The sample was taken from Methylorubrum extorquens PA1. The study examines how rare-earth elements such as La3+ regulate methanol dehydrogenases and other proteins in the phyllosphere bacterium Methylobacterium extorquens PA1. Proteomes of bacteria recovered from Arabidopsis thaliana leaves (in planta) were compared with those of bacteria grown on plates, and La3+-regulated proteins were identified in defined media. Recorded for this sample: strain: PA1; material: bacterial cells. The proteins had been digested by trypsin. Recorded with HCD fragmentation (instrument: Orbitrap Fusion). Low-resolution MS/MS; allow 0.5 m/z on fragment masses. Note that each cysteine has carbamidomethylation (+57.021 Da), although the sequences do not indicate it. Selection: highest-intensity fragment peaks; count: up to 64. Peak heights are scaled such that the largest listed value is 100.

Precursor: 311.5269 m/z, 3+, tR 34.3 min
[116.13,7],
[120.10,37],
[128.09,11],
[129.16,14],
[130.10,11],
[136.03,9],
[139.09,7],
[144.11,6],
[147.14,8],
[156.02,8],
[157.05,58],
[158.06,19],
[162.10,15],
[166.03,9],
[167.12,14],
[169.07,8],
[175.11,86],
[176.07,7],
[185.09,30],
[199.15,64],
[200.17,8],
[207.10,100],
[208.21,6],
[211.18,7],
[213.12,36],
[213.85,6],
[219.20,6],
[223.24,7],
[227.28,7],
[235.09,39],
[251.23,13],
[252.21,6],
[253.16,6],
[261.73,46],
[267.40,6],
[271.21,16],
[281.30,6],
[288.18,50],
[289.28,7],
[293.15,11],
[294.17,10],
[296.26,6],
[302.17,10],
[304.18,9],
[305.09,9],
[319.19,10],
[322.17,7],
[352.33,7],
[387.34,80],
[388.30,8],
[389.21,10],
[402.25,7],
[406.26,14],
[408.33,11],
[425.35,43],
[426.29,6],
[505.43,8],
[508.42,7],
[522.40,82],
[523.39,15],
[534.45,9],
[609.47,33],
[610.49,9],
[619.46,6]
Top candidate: LLPSPHLR (99%)
Formula: C43H73N13O10; Theoretical neutral mass: 931.5603 Da; Precursor error: -1.6 ppm; Matched intensity: 33%; Residues whose order the peaks leave open: none
Annotated peaks: y1 (175.11), b2 (227.28), y4 2+ (261.73), y2-NH3 (271.21), y2 (288.18), y3-NH3 (408.33), y3 (425.35), y3 iso1 (426.29), b5 (508.42), y4 (522.40), y4 iso1 (523.39), y5 (609.47), y5 iso1 (610.49)